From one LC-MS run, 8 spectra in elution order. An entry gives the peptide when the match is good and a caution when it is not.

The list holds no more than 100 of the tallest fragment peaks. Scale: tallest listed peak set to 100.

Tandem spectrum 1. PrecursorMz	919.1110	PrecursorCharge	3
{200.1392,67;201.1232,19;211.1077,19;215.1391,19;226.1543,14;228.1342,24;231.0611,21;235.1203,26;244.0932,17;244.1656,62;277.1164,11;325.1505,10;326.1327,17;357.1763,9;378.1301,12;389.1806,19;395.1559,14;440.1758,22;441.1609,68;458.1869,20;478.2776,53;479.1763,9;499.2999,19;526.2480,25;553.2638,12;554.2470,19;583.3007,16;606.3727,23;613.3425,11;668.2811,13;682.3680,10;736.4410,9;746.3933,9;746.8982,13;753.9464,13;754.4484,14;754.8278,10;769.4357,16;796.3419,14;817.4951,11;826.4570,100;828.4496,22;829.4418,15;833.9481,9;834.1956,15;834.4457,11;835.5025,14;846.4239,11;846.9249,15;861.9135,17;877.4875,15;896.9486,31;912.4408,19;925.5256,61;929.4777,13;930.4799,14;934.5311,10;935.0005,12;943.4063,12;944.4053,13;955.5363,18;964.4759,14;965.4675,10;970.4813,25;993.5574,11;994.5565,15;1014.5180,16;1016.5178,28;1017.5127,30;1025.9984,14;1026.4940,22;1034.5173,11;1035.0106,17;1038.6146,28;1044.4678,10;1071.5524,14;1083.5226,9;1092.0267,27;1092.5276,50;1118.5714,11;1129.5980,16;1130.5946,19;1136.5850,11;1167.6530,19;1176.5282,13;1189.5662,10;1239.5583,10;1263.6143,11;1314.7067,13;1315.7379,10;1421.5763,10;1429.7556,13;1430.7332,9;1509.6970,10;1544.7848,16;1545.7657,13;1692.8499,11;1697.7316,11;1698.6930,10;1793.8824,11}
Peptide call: QVDDIDQFTFDDFEIVGYKPHPK with an M+2 precursor
Reliability: high, 99%
Explained intensity: 59%
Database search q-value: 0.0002
Protein's organism: Nematostella vectensis
Peaks accounted for:
200.1392: a2
211.1077: b2-NH3
226.1543: y2-H2O
228.1342: b2
231.0611: internal-DD
235.1203: internal-PH
244.0932: internal-DQ
244.1656: y2
277.1164: internal-FE
325.1505: b3-H2O
326.1327: b3-NH3
357.1763: internal-IDQ
378.1301: internal-FDD
440.1758: b4-H2O
441.1609: b4-NH3
458.1869: b4
478.2776: y4
479.1763: internal-TFDD
553.2638: b5-H2O
554.2470: b5-NH3
606.3727: y5
769.4357: y6
796.3419: b7-H2O
826.4570: y7
846.4239: y14 2+
846.9249: y14 2+ M+1
896.9486: y15 2+
912.4408: precursor-H2O 3+
925.5256: y8
944.4053: b8-NH3
970.4813: y16 2+
1025.9984: y17-NH3 2+
1026.4940: y17-NH3 2+ M+1
1034.5173: y17 2+
1035.0106: y17 2+ M+1
1038.6146: y9
1044.4678: b9-H2O
1083.5226: y18-NH3 2+
1092.0267: y18 2+
1092.5276: y18 2+ M+1
1167.6530: y10
1421.5763: b12-H2O
1429.7556: y12
1544.7848: y13
1698.6930: b14-NH3

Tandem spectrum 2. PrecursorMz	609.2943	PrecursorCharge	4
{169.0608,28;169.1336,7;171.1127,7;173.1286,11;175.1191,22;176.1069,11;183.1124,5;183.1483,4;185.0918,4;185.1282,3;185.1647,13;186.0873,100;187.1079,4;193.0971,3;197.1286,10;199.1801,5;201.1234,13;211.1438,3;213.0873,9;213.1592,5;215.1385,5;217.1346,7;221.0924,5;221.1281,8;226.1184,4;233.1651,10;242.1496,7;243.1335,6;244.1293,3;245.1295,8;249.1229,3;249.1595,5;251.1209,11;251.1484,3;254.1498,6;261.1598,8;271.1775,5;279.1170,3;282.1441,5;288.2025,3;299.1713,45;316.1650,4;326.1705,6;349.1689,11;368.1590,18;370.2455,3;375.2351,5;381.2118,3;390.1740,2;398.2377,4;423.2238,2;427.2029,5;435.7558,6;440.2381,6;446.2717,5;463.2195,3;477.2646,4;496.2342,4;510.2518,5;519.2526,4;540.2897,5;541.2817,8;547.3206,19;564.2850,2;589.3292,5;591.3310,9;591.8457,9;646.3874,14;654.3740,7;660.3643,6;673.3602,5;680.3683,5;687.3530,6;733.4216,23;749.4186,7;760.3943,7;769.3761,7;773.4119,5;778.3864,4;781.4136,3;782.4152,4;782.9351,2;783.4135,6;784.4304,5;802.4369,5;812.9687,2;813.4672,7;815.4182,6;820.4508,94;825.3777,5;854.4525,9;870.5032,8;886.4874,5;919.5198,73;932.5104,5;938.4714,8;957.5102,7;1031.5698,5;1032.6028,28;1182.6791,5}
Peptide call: IYWTDGEQNMIEVAELTGAHR with an M+1 precursor
Reliability: fairly high, 90%
Explained intensity: 7%
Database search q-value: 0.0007
Protein's organism: Nematostella vectensis
Peaks accounted for:
175.1191: y1
249.1595: a2
440.2381: y4
477.2646: y9 2+
541.2817: y5
564.2850: b4
654.3740: y6
783.4135: y7
854.4525: y8

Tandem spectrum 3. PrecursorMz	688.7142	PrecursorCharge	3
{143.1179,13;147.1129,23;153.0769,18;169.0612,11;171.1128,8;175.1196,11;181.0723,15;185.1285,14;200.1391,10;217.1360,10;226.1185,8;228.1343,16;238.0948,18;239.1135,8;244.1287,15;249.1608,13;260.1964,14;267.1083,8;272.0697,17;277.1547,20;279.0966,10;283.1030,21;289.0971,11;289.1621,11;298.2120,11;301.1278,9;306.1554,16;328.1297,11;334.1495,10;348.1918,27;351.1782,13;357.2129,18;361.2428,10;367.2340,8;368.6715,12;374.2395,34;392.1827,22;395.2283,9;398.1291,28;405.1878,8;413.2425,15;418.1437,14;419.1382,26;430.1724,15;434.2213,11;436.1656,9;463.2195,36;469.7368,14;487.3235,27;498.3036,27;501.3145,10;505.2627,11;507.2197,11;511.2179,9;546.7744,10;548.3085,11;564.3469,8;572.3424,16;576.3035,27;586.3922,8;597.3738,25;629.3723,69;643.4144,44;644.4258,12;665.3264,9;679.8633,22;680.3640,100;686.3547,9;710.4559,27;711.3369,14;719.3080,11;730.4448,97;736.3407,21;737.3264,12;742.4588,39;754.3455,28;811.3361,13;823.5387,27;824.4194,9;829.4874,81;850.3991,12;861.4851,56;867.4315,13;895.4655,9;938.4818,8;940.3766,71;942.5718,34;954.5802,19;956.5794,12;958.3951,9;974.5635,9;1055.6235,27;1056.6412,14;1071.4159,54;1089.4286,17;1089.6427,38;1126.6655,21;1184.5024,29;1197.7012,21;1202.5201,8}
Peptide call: [Carbamyl]-HGIATSSGLAATMLLVHTLK
Reliability: fairly high, 85%
Precursor mass error: +0.5 ppm
Explained intensity: 23%
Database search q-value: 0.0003
Protein's organism: Nematostella vectensis
Peaks accounted for:
147.1129: y1
153.0769: a1
181.0723: b1
226.1185: internal-AAT-H2O
238.0948: b2
244.1287: internal-AAT
260.1964: y2
351.1782: b3
357.2129: internal-LAAT
361.2428: y3
368.6715: b8-H2O 2+
434.2213: b9 2+
469.7368: b10 2+
498.3036: y4
505.2627: b11 2+
546.7744: b12-H2O 2+
597.3738: y5
710.4559: y6
736.3407: b8-H2O
754.3455: b8
823.5387: y7
867.4315: b9
954.5802: y8
1055.6235: y9
1126.6655: y10
1197.7012: y11

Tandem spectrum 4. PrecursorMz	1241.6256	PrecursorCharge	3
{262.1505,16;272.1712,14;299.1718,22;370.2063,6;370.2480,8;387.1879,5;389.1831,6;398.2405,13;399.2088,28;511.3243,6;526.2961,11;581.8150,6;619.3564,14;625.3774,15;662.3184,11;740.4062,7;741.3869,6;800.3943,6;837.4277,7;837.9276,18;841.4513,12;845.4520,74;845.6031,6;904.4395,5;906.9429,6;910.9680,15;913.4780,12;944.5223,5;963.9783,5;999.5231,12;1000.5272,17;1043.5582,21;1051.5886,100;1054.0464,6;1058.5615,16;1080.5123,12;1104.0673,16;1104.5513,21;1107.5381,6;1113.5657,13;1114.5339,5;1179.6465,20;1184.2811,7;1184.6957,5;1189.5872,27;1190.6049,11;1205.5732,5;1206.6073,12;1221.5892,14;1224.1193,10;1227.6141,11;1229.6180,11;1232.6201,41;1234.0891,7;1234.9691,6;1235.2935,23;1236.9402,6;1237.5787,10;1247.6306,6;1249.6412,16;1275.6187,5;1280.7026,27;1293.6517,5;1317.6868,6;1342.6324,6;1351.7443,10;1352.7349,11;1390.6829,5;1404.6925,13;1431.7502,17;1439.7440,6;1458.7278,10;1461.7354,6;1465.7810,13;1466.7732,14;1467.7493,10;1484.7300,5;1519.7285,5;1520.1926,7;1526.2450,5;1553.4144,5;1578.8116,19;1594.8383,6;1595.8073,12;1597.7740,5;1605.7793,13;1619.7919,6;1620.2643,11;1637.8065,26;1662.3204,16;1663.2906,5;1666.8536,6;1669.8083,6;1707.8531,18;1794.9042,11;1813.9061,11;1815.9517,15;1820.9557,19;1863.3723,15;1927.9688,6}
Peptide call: VAAGVLC[Carbamidomethyl]ELAQDKEGAEAIEAEN[Deamidated]ATQPLTDLLHSR with an M+2 precursor
Reliability: fairly high, 85%
Explained intensity: 36%
Peaks accounted for:
262.1505: y2
299.1718: b4
370.2480: a5
398.2405: b5
399.2088: y3
511.3243: b6
526.2961: y9 2+
581.8150: y10-NH3 2+
625.3774: y5
740.4062: y6
800.3943: b8
841.4513: y7
906.9429: b18 2+
913.4780: b9
1051.5886: y9
1179.6465: y10
1227.6141: b12
1234.9691: precursor-H2O 3+
1235.2935: precursor-NH3 3+
1247.6306: y23 2+
1280.7026: y11
1351.7443: y12
1404.6925: y26 2+
1466.7732: y13
1484.7300: b14
1595.8073: y14
1605.7793: y29 2+
1662.3204: y30 2+
1666.8536: y15
1794.9042: b18-H2O

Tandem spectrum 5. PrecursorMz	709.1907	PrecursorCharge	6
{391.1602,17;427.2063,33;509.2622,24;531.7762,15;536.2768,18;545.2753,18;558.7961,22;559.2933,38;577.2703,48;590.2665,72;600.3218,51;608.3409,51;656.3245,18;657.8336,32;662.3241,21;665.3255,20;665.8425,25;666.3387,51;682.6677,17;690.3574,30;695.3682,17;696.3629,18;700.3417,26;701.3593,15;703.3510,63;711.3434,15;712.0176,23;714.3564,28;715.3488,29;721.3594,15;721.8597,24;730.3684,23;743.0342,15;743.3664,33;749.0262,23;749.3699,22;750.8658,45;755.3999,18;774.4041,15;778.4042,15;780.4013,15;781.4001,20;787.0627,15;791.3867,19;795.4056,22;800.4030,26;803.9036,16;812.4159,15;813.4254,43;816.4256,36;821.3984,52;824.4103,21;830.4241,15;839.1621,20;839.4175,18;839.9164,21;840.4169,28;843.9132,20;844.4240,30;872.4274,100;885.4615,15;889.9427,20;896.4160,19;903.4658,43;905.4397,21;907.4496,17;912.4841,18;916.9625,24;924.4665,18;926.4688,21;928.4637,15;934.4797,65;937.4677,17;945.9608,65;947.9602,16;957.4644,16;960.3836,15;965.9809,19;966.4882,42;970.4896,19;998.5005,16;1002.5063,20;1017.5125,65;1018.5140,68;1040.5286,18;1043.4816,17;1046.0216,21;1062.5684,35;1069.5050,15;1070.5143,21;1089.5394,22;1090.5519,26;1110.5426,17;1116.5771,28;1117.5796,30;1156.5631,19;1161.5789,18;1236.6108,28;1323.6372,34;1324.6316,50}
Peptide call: IFTGHSAVVEDVSWHLLHESLFGSVADDHKLMIWDTR with an M+2 precursor
Reliability: high, 99%
Explained intensity: 31%
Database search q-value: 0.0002
Protein's organism: Nematostella vectensis
Peaks accounted for:
577.2703: y4
600.3218: y9 2+
657.8336: y10 2+
690.3574: y5
714.3564: b7
715.3488: y11 2+
750.8658: y12 2+
791.3867: y13-H2O 2+
795.4056: b8-H2O
800.4030: y13 2+
813.4254: b8
821.3984: y6
843.9132: y14 2+
872.4274: y15 2+
889.9427: b16 2+
907.4496: y23 3+
912.4841: b9
934.4797: y7
945.9608: y16 2+
998.5005: y25 3+
1002.5063: y17 2+
1046.0216: y18 2+
1062.5684: y8
1110.5426: y19 2+
1156.5631: b11

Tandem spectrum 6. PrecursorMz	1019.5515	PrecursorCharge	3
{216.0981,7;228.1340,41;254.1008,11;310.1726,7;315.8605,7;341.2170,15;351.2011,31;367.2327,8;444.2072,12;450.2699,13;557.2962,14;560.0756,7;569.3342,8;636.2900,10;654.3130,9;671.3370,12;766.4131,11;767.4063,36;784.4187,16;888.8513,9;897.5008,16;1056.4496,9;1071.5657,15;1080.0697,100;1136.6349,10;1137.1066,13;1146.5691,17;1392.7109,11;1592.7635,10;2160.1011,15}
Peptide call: LNTDLNLIPGVLETGLFVNMTNHVVFGK with an M+1 precursor
Reliability: fairly high, 90%
Explained intensity: 70%
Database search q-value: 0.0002
Protein's organism: Nematostella vectensis
Peaks accounted for:
216.0981: internal-NT
228.1340: b2
341.2170: internal-LNL
351.2011: y3
367.2327: internal-IPGV
444.2072: b4
450.2699: y4
557.2962: b5
654.3130: b6-NH3
671.3370: b6
766.4131: b7-H2O
784.4187: b7
897.5008: b8
1071.5657: y20-NH3 2+
1080.0697: y20 2+
1146.5691: y10
1392.7109: y12

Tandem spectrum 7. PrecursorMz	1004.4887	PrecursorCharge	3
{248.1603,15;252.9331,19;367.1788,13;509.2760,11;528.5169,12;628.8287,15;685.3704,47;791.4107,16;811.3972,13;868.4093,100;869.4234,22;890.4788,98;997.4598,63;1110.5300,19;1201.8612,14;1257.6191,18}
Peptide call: VPLFGFTGAPWTLMSYMIEGGGSTNFTK with an M+2 precursor
Reliability: fairly high, 90%
Explained intensity: 64%
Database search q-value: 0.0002
Protein's organism: Nematostella vectensis
Peaks accounted for:
248.1603: y2
509.2760: y4
811.3972: y8
868.4093: y9
890.4788: b9
997.4598: y10
1110.5300: y11

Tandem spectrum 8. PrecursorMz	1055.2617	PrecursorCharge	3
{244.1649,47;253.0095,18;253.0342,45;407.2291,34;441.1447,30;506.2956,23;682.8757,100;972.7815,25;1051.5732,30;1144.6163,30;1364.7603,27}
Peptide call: IILAEGFLTADIVLSTLQNVFEGLVVYPK with an M+1 precursor
Reliability: low, 55%
Peaks accounted for:
244.1649: y2
407.2291: y3
506.2956: y4
1051.5732: y9
1144.6163: b11

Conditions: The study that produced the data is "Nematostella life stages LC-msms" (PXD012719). Sample origin: Nematostella vectensis. Proteins were cut into peptides with trypsin. Instrument and fragmentation method: Q Exactive, HCD.